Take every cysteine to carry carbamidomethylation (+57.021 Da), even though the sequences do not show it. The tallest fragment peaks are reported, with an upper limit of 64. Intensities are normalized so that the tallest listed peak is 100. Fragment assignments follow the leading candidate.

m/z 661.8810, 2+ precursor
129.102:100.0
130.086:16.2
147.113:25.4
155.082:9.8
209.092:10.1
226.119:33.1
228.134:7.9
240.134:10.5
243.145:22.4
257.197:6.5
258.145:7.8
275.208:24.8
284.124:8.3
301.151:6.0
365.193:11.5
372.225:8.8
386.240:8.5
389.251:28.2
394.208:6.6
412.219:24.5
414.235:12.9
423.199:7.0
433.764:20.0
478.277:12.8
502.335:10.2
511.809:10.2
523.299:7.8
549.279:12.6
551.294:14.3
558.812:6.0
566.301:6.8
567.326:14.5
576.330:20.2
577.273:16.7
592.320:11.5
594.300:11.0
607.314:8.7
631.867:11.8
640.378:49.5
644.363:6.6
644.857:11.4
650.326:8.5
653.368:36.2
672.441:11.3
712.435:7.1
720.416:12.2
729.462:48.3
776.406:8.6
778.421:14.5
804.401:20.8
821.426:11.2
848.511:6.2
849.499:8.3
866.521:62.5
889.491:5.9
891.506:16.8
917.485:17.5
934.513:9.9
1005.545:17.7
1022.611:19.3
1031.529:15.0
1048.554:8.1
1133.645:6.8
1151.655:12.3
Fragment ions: y1+ +K (147.113) | y2+ +K (275.208) | y3+ +N (389.251) | y4+ +I (502.335) | y6+ +GL (672.441) | y7+ +G (729.462) | y8+ +H (866.521) | y8++ (433.764) | y10+ +GV (1022.611) | y10++ (511.809) | y11+ +E (1151.655) | y11++ (576.330) | b2+ +(carb)-KE (301.151) | b5+ +GVH (594.300) | b8+ +GGL (821.426) | b9+ +I (934.513) | b10+ +N (1048.554) | y1-H2O+ (129.102) | y1-NH3+ (130.086) | y2-H2O+ (257.197) | y3-NH3+ (372.225) | y7-NH3+ (712.435) | y8-NH3+ (849.499) | y11-H2O+ (1133.645) | y11-H2O++ (567.326) | b2-NH3+ (284.124) | b5-NH3+ (577.273) | b8-NH3+ (804.401) | b9-NH3+ (917.485) | b10-NH3+ (1031.529) | a5+ (566.301) | precursor-NH3++ (653.368) | int(IN) (228.134) | int(NK) (243.145) | int(HGGL) (365.193) | int(EGVH) (423.199)
Ranking:
1) (carb)-KEGVHGGLINKK (prob. 99%)
Modified residues: carbamylation on the N-terminus
Formula: C57H99N19O17
Source protein: Profilin-1 (PFN1, P07737)
Precursor neutral mass: 1321.747 Da

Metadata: Sample origin: Homo sapiens. Recorded for this sample: clinical group: histologically normal; time: adult; material: natural killer cells; extract: basic reversed-phase peptide fractionation; method: basic reversed-phase fractionation, LTQ Orbitrap Elite; fraction: 23. Fragmentation was carried out by HCD.